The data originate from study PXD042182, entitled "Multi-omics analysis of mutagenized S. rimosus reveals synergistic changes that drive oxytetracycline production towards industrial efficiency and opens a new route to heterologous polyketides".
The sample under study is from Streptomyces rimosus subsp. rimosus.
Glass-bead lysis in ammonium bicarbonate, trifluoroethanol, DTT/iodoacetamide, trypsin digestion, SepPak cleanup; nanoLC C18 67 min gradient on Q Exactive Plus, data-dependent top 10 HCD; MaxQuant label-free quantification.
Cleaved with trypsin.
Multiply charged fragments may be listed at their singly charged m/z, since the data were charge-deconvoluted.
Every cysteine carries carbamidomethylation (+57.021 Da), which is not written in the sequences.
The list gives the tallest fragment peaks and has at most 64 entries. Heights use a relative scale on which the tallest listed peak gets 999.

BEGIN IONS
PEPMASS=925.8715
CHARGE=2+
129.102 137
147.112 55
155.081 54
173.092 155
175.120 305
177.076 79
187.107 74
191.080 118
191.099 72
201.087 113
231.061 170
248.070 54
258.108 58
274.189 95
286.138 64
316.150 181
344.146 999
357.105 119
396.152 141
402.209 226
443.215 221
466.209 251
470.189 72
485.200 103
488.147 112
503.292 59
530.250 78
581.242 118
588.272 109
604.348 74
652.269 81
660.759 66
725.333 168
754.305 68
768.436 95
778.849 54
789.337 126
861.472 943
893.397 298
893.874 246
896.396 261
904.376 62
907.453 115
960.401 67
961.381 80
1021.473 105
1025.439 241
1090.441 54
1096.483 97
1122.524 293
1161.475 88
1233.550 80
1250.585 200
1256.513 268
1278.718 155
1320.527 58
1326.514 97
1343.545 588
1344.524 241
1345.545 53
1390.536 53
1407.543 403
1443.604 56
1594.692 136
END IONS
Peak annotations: 175.12 = y1 | 231.06 = b2 | 258.11 = AEG internal | 316.15 = a3 | 344.15 = b3 | 402.21 = y4-CH4SO | 443.22 = b4 | 466.21 = y4 | 530.25 = b5 | 581.24 = y5 | 588.27 = y6-CH4SO | 652.27 = y6 | 660.76 = y12++ | 725.33 = y7-CH4SO | 789.34 = y7 | 896.40 = y9-CH4SO | 960.40 = y9 | 1025.44 = y10-CH4SO | 1096.48 = y11-CH4SO | 1256.51 = y12-CH4SO | 1320.53 = y12 | 1343.55 = y13-CH4SO | 1390.54 = y13-NH3 | 1407.54 = y13
Suggested sequence: DDLVSCAEGNHADSGM[+15.9949]R as its M+1 isotope
Estimated confidence: 65%
Competing matches: DDLVSCAEGN[+0.9840]HADSGM[+15.9949]R, 25%
A deamidated peptide is hard to tell from a heavier isotope of the unmodified one.
Species: Streptomyces rimosus
Precursor neutral mass: 1849.728 Da (M+1 peak)